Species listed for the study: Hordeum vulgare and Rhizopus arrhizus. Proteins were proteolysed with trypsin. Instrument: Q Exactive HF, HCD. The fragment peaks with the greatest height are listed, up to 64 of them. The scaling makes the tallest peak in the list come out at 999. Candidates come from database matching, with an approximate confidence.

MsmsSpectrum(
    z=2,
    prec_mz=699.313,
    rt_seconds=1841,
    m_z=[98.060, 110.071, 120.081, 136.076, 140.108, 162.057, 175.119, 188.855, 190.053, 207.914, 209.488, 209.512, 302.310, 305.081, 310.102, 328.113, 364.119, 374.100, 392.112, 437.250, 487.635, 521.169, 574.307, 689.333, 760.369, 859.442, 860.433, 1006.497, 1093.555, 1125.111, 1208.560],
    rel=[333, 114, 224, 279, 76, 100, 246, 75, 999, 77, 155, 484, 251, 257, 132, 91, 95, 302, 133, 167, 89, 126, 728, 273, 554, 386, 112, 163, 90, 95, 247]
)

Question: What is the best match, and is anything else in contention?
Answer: [Acetyl]-M[Oxidation]DSFVADHYVR
How sure: 0.99

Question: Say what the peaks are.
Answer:
  175.119 y1
  437.250 y3
  574.307 y4
  689.333 y5
  760.369 y6
  859.442 y7
  1006.497 y8
  1093.555 y9
  1208.560 y10
  190.053 b1
  305.081 b2
  392.112 b3
  328.113 b3-64
  374.100 b3-18
  521.169 b4-18
  162.057 a1
  364.119 a3
  110.071 H immonium
  120.081 F immonium
  136.076 Y immonium

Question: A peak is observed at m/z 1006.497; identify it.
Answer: m/z 1006.497 is due to y8, that is, the last 8 residues (FVADHYVR), charge 1+.

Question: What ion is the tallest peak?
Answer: The peak at m/z 190.053 comes from b1, that is, the first residue (M), charge 1+.

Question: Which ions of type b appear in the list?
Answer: b1, b2 and b3.

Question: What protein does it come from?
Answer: Uncharacterized protein (G6F51_005348, A0A9P7CBT6, Rhizopus oryzae), residues 1 to 11; number of other genes with the same peptide: 1.